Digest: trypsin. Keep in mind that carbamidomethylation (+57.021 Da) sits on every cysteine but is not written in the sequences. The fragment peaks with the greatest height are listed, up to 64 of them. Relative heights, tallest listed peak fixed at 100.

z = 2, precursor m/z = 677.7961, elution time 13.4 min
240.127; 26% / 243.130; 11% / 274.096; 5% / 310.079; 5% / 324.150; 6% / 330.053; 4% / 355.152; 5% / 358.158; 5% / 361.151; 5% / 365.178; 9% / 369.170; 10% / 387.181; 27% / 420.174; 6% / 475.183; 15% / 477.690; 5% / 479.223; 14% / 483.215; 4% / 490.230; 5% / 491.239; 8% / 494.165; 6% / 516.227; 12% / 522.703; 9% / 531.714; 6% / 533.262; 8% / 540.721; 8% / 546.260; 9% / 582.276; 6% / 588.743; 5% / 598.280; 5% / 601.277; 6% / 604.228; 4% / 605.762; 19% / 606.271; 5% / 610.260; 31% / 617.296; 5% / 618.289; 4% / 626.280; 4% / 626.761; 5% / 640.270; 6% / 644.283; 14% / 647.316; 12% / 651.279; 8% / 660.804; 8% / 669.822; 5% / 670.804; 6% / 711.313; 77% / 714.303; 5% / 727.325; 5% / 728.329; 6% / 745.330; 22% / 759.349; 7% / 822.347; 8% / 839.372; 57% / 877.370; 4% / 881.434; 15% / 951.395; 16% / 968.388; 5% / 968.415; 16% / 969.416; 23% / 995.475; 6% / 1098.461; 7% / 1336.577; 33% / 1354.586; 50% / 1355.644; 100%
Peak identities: 240.127 -> b3-H2O, 361.151 -> internal-QTM, 365.178 -> y3, 369.170 -> b4-H2O, 387.181 -> b4, 479.223 -> y4, 516.227 -> b5, 540.721 -> y9-NH3++, 605.762 -> y10++, 610.260 -> y5, 626.280 -> b6-H2O, 640.270 -> y11-H2O++, 644.283 -> b6, 647.316 -> y6-CH4SO, 711.313 -> y6, 727.325 -> b7-H2O, 745.330 -> b7, 822.347 -> y7-NH3, 839.372 -> y7, 951.395 -> y8-NH3, 968.415 -> y8, 1354.586 -> precursor
ID: GSLEEQTMNM[+15.9949]AK
Probability correct: 0.90
Chemical formula: C53H91N15O22S2
Calculated monoisotopic mass: 1353.5905 Da
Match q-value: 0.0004
Precursor neutral mass: 1353.578 Da